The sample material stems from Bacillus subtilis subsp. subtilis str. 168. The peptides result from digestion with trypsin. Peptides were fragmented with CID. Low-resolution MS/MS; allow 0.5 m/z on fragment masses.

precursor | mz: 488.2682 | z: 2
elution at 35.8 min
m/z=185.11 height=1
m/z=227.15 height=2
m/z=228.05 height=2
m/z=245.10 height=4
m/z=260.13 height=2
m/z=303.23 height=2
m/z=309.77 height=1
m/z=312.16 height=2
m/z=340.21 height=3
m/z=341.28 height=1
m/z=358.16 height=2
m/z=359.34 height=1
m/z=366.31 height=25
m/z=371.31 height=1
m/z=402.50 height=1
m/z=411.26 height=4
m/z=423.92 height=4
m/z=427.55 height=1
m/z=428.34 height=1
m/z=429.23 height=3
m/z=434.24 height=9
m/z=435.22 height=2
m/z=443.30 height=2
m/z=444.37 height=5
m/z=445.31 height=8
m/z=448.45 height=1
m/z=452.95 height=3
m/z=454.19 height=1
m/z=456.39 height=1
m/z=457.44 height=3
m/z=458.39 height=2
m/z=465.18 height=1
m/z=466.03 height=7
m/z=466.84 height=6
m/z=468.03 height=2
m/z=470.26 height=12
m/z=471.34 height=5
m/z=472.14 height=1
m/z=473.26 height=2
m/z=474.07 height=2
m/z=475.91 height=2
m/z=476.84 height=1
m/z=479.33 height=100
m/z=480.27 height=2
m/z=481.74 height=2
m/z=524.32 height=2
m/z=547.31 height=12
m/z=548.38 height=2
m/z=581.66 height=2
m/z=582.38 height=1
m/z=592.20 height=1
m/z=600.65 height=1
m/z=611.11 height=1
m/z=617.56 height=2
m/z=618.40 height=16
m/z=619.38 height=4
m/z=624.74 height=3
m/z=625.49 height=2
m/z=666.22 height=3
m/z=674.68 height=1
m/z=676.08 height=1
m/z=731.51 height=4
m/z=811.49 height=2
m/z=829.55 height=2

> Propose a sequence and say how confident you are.
EDIALMRK
Estimated probability: 99%

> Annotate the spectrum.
{"227.15": "b2-18", "228.05": "b2-17", "245.10": "b2", "303.23": "y2", "340.21": "b3-18", "366.31": "y6^2", "411.26": "b4-18", "423.92": "y7^2", "429.23": "b4", "434.24": "y3", "435.22": "y3+i", "479.33": "parent-18^2", "547.31": "y4", "548.38": "y4+i", "618.40": "y5", "619.38": "y5+i", "731.51": "y6"}

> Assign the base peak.
m/z: 479.33 | Ion: parent-18^2 | Description: the whole peptide after loss of water

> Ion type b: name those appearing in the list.
b2 and b4.